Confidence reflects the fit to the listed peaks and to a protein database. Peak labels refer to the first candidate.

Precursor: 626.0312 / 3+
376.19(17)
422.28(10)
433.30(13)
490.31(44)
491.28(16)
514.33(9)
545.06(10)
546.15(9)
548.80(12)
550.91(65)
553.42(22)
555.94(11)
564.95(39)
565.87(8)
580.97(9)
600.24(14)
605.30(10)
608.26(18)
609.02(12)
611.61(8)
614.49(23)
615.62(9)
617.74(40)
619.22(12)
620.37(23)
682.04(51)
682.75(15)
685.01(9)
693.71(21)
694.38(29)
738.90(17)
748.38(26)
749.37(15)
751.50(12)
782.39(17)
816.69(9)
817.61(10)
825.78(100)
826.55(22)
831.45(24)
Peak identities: y(1) at 376.19, y(2) at 490.31, y(2) isotope at 491.28, b(5) at 514.33, y(10)³⁺ at 550.91, b(8)²⁺ at 564.95, y(6)²⁺ at 617.74, y(3) at 619.22, y(7)²⁺ at 682.04, y(4) at 748.38, y(4) isotope at 749.37, y(10)²⁺ at 825.78
Match: IISSIEQK[+229.1629]EENK[+229.1629]
Posterior probability: 99%
Competing matches: none in contention
Modified residues: a TMT 6/10/11-plex tag on K8 and a TMT 6/10/11-plex tag on K12 | Chemical formula: C76[13C]8H144N18[15N]2O27 | Precursor mass error: -0.1 ppm | Explained intensity: 52% | Bonds covered: 7 of 11 | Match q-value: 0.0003 | Protein: 14-3-3 protein epsilon (YWHAE, P62258) | Protein positions: 62-73 | Observed mass: 1875.072 Da | Stretches of unproven order: S3-I5, Q7-K8

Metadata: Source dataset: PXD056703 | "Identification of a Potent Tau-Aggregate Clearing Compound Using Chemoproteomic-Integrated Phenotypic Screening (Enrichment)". The sample comes from Homo sapiens. Proteins were digested with trypsin. The spectra come from Orbitrap Fusion Lumos, and fragmentation was by CID. Low-resolution MS/MS; allow 0.5 m/z on fragment masses.